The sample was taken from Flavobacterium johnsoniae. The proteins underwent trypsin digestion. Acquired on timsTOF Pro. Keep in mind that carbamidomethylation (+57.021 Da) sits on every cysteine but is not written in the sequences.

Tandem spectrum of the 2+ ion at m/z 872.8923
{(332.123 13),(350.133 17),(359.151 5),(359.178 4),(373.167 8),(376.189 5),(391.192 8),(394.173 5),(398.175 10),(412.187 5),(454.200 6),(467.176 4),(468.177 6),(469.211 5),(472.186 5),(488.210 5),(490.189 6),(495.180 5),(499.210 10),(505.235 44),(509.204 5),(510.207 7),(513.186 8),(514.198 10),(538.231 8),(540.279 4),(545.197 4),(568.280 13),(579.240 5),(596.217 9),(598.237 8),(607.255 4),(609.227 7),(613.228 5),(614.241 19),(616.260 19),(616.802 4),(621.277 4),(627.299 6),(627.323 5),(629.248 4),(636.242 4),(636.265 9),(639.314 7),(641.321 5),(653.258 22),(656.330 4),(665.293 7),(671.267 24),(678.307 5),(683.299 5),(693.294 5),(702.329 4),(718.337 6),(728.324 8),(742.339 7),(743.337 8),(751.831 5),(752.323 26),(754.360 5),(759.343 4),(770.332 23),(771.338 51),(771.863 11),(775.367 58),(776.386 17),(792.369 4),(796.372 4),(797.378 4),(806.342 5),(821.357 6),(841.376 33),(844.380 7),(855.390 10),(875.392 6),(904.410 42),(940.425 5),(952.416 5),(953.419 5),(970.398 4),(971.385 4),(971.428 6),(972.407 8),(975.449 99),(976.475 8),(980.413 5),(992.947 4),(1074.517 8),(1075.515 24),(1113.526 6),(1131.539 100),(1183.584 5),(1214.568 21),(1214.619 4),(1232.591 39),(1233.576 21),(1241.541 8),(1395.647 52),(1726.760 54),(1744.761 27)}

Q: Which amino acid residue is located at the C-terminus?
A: R, that is, arginine.

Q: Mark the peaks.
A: 391.192 (y3+); 505.235 (y4+); 718.337 (y6+); 775.367 (y7+); 904.410 (y8+); 975.449 (y9+); 1074.517 (y10+); 1131.539 (y11+); 1232.591 (y12+); 616.802 (y12++); 1395.647 (y13+); 771.863 (y14++); 350.133 (b3+); 614.241 (b5+); 671.267 (b6+); 770.332 (b7+); 841.376 (b8+); 488.210 (y4-NH3+); 1113.526 (y11-H2O+); 1214.568 (y12-H2O+); 332.123 (b3-H2O+); 495.180 (b4-H2O+); 653.258 (b6-H2O+); 752.323 (b7-H2O+); 952.416 (b9-H2O+); 742.339 (a7+); 394.173 (internal FYT-H2O); 412.187 (internal FYT); 953.419 (b9-H2O+ M+1)

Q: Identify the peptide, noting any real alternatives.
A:
1. DSFYTGVAEGNVNSER - 99%